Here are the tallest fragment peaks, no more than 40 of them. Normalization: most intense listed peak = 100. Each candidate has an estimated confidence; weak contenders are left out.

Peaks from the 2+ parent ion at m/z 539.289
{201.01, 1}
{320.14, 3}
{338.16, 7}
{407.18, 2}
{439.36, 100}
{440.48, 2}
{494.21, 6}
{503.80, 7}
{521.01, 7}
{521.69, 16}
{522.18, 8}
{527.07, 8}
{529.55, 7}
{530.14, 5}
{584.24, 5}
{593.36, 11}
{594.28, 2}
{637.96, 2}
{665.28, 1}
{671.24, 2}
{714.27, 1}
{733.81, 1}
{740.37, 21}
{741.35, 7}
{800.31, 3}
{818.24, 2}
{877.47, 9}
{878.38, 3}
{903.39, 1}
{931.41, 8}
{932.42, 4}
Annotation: 201.01 [b2+] | 320.14 [b3-H2O+] | 338.16 [b3+] | 407.18 [y3+] | 439.36 [y7++] | 494.21 [y4+] | 503.80 [y8++] | 530.14 [p-H2O++] | 584.24 [b5+] | 593.36 [y5+] | 594.28 [y5+ 13C] | 671.24 [b6+] | 740.37 [y6+] | 741.35 [y6+ 13C] | 800.31 [b7-H2O+] | 818.24 [b7+] | 877.47 [y7+] | 878.38 [y7+ 13C] | 931.41 [b8+] | 932.42 [b8+ 13C]
What it could be:
* AEHFVSFLK | almost certain
Chemical formula: C52H76N12O13; Theoretical neutral mass: 1076.5655 Da; Explained intensity: 79%; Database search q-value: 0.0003; From protein: General transcription and DNA repair factor IIH helicase subunit XPD/RAD3 (RAD3, P06839); Protein's organism: Saccharomyces cerevisiae

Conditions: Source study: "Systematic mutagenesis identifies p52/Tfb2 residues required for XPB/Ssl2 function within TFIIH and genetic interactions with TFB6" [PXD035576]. Sampled organism(s): Saccharomyces cerevisiae. Cleavage enzyme: trypsin. The mass spectrometer was Orbitrap Eclipse. Low-resolution MS/MS; allow 0.5 m/z on fragment masses.